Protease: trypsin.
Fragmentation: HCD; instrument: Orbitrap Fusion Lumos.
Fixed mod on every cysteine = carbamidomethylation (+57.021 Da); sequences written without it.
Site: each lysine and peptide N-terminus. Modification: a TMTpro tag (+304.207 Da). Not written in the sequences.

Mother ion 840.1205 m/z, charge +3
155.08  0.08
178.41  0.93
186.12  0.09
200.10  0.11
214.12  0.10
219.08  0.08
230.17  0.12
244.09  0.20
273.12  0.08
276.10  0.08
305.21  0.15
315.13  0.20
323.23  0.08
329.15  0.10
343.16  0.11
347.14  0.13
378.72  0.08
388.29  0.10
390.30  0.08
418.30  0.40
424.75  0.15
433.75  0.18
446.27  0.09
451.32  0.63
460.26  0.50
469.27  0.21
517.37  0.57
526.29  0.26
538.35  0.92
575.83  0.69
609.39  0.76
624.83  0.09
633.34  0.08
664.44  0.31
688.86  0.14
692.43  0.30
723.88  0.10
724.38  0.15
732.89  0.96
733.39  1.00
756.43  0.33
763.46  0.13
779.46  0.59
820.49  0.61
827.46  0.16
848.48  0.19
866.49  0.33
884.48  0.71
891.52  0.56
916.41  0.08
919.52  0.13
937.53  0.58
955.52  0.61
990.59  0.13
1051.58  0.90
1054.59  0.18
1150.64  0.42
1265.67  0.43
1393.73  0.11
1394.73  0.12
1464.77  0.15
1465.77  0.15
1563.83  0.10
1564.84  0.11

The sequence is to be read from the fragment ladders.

The neutral mass of the precursor (m/z 840.1205, 3+) is 2517.340 Da.

y series, reading in from the C-terminus, initial value water plus a proton (19.018):
y1 451.32: +432.30 = K(+304.21)
y2 538.35: +87.03 = S
y3 609.39: +71.04 = A
y4 756.43: +147.04 = M(+15.99)
y5 827.46: +71.03 = A
y6 884.48: +57.02 = G
y7 955.52: +71.04 = A
y8 1054.59: +99.07 = V
From the last y ion to the intact peptide (MH+): 1463.76 = a gap, left open

Beginning at a proton (1.007), read the b ions from the N-terminus:
b1 418.30: +417.29 = L/I with the terminal +304.21
b2 517.37: +99.07 = V
b3 664.44: +147.07 = F
b4 779.46: +115.02 = D
b5 866.49: +87.03 = S
b6 937.53: +71.04 = A
b7 1051.58: +114.05 = N
b8 1150.64: +99.06 = V
b9 1265.67: +115.03 = D
b10 1393.73: +128.06 = Q
b11 1464.77: +71.04 = A
b12 1563.83: +99.06 = V

The spectrum matches IVFDSANVDQAVAGAM[+15.9949]ASK, whose calculated mass is 2517.339 Da. The ladders do not distinguish L from I.

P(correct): 0.99
Assignments: 186.12 -> internal NV-CO, 200.10 -> internal QA, 214.12 -> internal NV, 219.08 -> internal AM[+15.9949], 244.09 -> internal DQ, 273.12 -> internal SAN, 276.10 -> internal GAM[+15.9949], 305.21 -> tag ion, 315.13 -> internal DQA, 329.15 -> internal NVD, 343.16 -> internal VDQ, 347.14 -> internal AGAM[+15.9949], 378.72 -> y4++, 390.30 -> a1+, 418.30 -> b1+, 451.32 -> y1+, 517.37 -> b2+, 538.35 -> y2+, 609.39 -> y3+, 664.44 -> b3+, 692.43 -> y4-CH4SO+, 756.43 -> y4+, 763.46 -> y5-CH4SO+, 779.46 -> b4+, 820.49 -> y6-CH4SO+, 827.46 -> y5+, 848.48 -> b5-H2O+, 866.49 -> b5+, 884.48 -> y6+, 891.52 -> y7-CH4SO+, 919.52 -> b6-H2O+, 937.53 -> b6+, 955.52 -> y7+, 990.59 -> y8-CH4SO+, 1051.58 -> b7+, 1054.59 -> y8+, 1150.64 -> b8+, 1265.67 -> b9+, 1393.73 -> b10+, 1394.73 -> b10+ isotope, 1464.77 -> b11+, 1465.77 -> b11+ isotope, 1563.83 -> b12+, 1564.84 -> b12+ isotope